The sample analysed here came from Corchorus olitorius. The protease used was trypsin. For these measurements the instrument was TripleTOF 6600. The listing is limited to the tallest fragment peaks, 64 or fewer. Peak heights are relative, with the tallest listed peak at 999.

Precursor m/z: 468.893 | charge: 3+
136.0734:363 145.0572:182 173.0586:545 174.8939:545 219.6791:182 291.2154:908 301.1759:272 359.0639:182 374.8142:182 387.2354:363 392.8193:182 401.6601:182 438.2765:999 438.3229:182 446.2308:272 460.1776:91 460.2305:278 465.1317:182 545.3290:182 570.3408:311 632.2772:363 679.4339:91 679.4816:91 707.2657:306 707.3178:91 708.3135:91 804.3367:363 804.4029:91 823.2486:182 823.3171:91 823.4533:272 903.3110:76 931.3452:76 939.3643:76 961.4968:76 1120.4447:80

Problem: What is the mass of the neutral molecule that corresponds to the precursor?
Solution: The expression (m/z − 1.00728) × 3 evaluates to 1403.657 Da.

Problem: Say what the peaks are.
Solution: 291.2154 [y1], 438.2765 [y2], 301.1759 [y3²⁺], 460.2305 [b2], 632.2772 [b4], 804.3367 [b6], 136.0734 [immonium Y]

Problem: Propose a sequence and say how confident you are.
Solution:
* (itraq4)-EWGDDGYFK(itraq4), 0.99

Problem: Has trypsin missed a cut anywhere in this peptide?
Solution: There are none.

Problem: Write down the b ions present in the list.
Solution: b2, b4 and b6.